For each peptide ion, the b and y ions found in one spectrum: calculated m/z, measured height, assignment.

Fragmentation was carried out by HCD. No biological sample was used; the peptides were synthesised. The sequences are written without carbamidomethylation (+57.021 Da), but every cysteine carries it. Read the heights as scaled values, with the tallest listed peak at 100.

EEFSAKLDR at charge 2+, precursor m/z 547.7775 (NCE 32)
175.1190=38 "y1"
259.0925=47 "b2"
266.1661=3 "y4 2+"
290.1459=11 "y2"
301.6847=5 "y5 2+"
345.2007=27 "y6 2+"
403.2299=39 "y3"
406.1609=5 "b3"
418.7349=70 "y7 2+"
483.2562=14 "y8 2+"
493.1929=1 "b4"
531.3250=50 "y4"
602.3621=55 "y5"
689.3940=100 "y6"
805.4091=1 "b7"
836.4625=86 "y7"
920.4360=4 "b8"
965.5051=5 "y8"

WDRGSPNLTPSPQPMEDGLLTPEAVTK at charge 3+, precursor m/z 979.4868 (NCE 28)
147.1128=4 "y1"
248.1605=14 "y2"
347.2289=6 "y3"
407.1855=1 "b7 2+"
418.2660=8 "y4"
458.2146=3 "b3"
463.7276=7 "b8 2+"
514.2514=11 "b9 2+"
515.2361=1 "b4"
562.7778=4 "b10 2+"
602.2681=14 "b5"
606.2938=4 "b11 2+"
644.3614=56 "y6"
654.8202=2 "b12 2+"
718.8495=8 "b13 2+"
745.4091=39 "y7"
750.8843=53 "y14 2+"
767.3759=2 "b14 2+"
813.3638=12 "b7"
832.8961=2 "b15 2+"
858.4931=36 "y8"
863.4400=35 "y16 2+"
897.4174=2 "b16 2+"
906.9561=4 "y17 2+"
926.4479=32 "b8"
954.9309=1 "b17 2+"
955.4824=33 "y18 2+"
971.5771=5 "y9"
1006.0062=12 "y19 2+"
1027.4956=100 "b9"
1028.5986=22 "y10"
1039.9836=4 "b19 2+"
1096.5256=3 "b20 2+"
1124.5483=1 "b10"
1143.6256=21 "y11"
1147.0496=2 "b21 2+"
1168.0962=3 "y22 2+"
1195.5759=3 "b22 2+"
1211.5803=47 "b11"
1272.6682=19 "y12"
1308.6332=1 "b12"
1403.7086=5 "y13"
1436.6917=37 "b13"
1500.7615=52 "y14"
1725.8728=6 "y16"
1812.9048=1 "y17"
1909.9575=3 "y18"

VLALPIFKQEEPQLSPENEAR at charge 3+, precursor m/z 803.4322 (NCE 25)
175.1190=2 "y1"
213.1598=34 "b2"
246.1561=3 "y2"
284.1969=97 "b3"
358.1721=7 "y6 2+"
375.1987=1 "y3"
397.2809=25 "b4"
401.6881=3 "y7 2+"
458.2302=1 "y8 2+"
489.2416=2 "y4"
494.3337=1 "b5"
570.7858=43 "y10 2+"
607.4178=2 "b6"
618.2842=1 "y5"
634.8661=1 "b11 2+"
683.3925=1 "b12 2+"
715.3369=30 "y6"
747.4218=3 "b13 2+"
754.4861=1 "b7"
802.3690=24 "y7"
827.9052=3 "y14 2+"
847.4798=2 "b15 2+"
901.4394=5 "y15 2+"
915.4531=10 "y8"
957.9814=2 "y16 2+"
1006.5078=100 "y17 2+"
1043.5116=2 "y9"
1063.0498=5 "y18 2+"
1098.5684=14 "y19 2+"
1139.6823=1 "b10"
1140.5643=12 "y10"
1155.1105=2 "y20 2+"
1268.7249=13 "b11"
1398.6495=1 "y12"
1526.7081=1 "y13"

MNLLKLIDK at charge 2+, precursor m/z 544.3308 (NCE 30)
147.1128=47 "y1"
246.0907=100 "b2"
262.1397=27 "y2"
359.1747=57 "b3"
375.2238=14 "y3"
421.7891=11 "y7 2+"
478.8106=48 "y8 2+"
488.3079=32 "y4"
616.4028=46 "y5"
713.4379=11 "b6"
729.4869=63 "y6"
842.5710=72 "y7"
956.6139=37 "y8"

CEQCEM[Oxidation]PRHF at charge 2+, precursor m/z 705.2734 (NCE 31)
290.0805=69 "b2"
303.1452=23 "y2"
418.1391=46 "b3"
459.2463=8 "y3"
556.2991=100 "y4"
560.7368=18 "y8 2+"
578.1697=12 "b4"
622.7339=18 "b9 2+"
625.2581=7 "y9 2+"
703.3344=35 "y5"
707.2123=9 "b5"
832.3770=27 "y6"
854.2477=4 "b6"
992.4077=51 "y7"
1107.4016=9 "b8"
1120.4663=36 "y8"

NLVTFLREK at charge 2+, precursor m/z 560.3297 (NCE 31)
147.1128=2 "y1"
228.1343=45 "b2"
276.1554=1 "y2"
327.2027=25 "b3"
346.7081=1 "y5 2+"
397.2320=5 "y6 2+"
428.2504=3 "b4"
432.2565=4 "y3"
446.7662=16 "y7 2+"
503.3082=6 "y8 2+"
545.3406=9 "y4"
575.3188=1 "b5"
692.4090=19 "y5"
793.4567=100 "y6"
844.5040=1 "b7"
892.5251=75 "y7"
973.5466=2 "b8"
1005.6091=1 "y8"